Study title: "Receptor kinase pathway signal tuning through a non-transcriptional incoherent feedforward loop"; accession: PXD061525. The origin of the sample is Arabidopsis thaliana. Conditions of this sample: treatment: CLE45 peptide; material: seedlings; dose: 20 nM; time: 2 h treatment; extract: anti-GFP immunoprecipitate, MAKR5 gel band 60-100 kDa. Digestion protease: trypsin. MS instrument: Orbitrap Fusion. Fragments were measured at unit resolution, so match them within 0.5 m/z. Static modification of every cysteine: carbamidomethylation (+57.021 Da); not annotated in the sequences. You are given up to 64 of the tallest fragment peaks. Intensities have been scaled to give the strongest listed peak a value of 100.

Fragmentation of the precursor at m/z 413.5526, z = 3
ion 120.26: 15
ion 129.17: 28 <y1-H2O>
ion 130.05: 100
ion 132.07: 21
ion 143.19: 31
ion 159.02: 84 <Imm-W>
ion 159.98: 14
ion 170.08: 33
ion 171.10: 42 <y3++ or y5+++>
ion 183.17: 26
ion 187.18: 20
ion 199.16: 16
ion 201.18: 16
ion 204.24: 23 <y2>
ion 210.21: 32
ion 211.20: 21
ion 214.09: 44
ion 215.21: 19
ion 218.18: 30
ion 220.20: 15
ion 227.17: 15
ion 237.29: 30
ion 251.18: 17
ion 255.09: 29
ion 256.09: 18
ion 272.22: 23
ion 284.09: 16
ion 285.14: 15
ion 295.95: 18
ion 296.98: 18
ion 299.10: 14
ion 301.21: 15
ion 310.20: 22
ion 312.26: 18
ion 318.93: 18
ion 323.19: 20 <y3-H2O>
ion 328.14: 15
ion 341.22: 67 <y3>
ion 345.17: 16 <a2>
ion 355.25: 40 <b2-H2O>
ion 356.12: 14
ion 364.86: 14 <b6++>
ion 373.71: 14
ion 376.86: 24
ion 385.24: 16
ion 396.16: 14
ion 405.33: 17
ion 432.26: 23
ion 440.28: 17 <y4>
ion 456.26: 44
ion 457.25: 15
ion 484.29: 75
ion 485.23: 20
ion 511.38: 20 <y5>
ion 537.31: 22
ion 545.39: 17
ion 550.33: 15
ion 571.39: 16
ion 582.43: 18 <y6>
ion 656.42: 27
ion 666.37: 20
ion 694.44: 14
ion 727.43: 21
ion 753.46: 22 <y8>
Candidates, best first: {"WWIGNAAVHGK": 0.99}
Mods: none
Monoisotopic mass: 1237.6356 Da
Matched intensity: 26%
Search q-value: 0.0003
Neutral mass: 1237.636 Da
Residues whose order the peaks leave open: W1-I3, G4-N5, G10-K11